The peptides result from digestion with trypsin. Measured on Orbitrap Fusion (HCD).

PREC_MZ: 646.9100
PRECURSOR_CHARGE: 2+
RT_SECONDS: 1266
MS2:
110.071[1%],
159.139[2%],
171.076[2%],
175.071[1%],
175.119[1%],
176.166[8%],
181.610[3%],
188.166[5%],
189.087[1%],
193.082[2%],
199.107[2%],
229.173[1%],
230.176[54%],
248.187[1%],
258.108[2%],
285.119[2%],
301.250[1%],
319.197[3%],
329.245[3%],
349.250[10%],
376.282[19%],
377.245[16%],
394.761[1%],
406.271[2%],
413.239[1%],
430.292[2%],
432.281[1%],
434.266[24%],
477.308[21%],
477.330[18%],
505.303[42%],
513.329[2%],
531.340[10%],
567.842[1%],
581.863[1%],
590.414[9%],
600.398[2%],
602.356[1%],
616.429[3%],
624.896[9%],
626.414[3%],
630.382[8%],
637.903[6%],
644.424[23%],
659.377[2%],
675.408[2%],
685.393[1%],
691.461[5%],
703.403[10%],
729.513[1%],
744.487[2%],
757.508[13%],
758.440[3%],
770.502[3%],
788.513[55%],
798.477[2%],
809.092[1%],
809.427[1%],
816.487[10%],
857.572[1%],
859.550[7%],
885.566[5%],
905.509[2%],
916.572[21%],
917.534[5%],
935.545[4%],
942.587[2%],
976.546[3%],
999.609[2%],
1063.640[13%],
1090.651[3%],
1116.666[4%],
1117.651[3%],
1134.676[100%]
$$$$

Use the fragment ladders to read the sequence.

A neutral mass of 1291.805 Da follows from the precursor at m/z 646.9100 with charge 2+.

Stepping through the y ions from the C-terminus, beginning from water plus a proton (19.018):
y1 376.282: +357.264 = K(+229.16)
y2 477.330: +101.048 = T
y3 590.414: +113.084 = L/I
y4 691.461: +101.047 = T
y5 788.513: +97.052 = P
y6 859.550: +71.037 = A
y7 916.572: +57.022 = G
Last y -> MH+ (whole peptide): 376.24 = F with the terminal +229.16

b series, N-terminal end first, starting from the mass of a proton (1.007):
b1 377.245: +376.238 = F with the terminal +229.16
b2 434.266: +57.021 = G
b3 505.303: +71.037 = A
b4 602.356: +97.053 = P
b5 703.403: +101.047 = T
b6 816.487: +113.084 = L/I
b7 917.534: +101.047 = T
Step from the last b ion to MH+ less water: 357.27 = K(+229.16)

The assignment is (tmt)-FGAPTITK(tmt), and calculation gives its mass as 1291.791 Da. The mass differences alone cannot distinguish L from I.

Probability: 99%
Assigned peaks: y1 (376.282), y2 (477.330), y3 (590.414), y4 (691.461), y5 (788.513), y5²⁺ (394.761), y6 (859.550), y7 (916.572), b1 (377.245), b2 (434.266), b3 (505.303), b4 (602.356), b5 (703.403), b6 (816.487), b7 (917.534), y5-H2O (770.502), b5-H2O (685.393), b6-H2O (798.477), a1 (349.250), a2 (406.271), a3 (477.308), a5 (675.408), parent-H2O²⁺ (637.903), int. PT (199.107)